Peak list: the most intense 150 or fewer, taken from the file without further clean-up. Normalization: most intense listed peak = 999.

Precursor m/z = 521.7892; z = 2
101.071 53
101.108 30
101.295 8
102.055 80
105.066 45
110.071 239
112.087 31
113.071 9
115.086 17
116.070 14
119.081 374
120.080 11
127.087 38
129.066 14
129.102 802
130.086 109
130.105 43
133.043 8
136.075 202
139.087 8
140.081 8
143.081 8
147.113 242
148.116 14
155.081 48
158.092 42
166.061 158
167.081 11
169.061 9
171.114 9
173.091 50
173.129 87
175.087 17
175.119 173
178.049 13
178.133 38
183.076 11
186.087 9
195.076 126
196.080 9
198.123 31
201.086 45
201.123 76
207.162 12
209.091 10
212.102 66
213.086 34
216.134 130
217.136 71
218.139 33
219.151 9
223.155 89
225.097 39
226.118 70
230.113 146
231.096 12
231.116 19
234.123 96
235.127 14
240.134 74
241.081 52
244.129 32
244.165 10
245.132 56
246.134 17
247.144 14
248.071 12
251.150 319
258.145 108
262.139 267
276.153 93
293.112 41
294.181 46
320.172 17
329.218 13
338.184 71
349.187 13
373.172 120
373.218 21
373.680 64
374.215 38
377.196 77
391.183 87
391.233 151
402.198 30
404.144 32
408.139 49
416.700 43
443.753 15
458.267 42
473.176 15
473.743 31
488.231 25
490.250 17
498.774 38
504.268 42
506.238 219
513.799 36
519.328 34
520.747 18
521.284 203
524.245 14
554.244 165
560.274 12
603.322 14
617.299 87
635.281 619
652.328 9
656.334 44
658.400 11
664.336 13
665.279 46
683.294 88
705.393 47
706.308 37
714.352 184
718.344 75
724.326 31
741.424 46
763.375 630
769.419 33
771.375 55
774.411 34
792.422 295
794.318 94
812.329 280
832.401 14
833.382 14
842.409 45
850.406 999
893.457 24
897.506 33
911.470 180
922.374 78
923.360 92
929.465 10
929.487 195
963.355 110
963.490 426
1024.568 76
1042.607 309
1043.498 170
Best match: LHSGEKPFK - 0.95
Modifications: none
Molecular formula: C48H75N13O13
Theoretical neutral mass: 1041.5607 Da
Precursor mass error: +3.0 ppm
Explained intensity: 27%
Cleavages seen: 7 of 8
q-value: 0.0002
Fragment matches:
imm(K): 101.108
imm(E): 102.055
imm(H): 110.071
imm(F): 120.080
y1-H2O: 129.102
y1-NH3: 130.086
y1-H2O+i: 130.105
y1: 147.113
y1+i: 148.116
a2: 223.155
b2: 251.150
y2: 294.181
b3-H2O: 320.172
b3: 338.184
b4-H2O: 377.196
y3: 391.233
b5-H2O: 506.238
y4: 519.328
b5: 524.245
y6: 705.393
y7-H2O: 774.411
y7: 792.422
y8-H2O: 911.470
y8: 929.487

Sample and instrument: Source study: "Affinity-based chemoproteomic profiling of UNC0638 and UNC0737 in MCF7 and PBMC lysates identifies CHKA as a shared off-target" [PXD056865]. Material from Homo sapiens was analysed. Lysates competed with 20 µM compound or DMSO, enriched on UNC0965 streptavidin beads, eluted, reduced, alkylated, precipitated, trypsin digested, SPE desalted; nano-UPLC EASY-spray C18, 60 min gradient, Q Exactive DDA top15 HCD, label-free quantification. Recorded for this sample: strain: peripheral blood mononuclear cells; material: whole cell lysate; extract: affinity pull-down on immobilised UNC0965 (biotinylated UNC0638). Digestion: trypsin. The spectra were recorded on Q Exactive. Where isotope peaks gave a fragment's charge, it was converted to its singly charged m/z.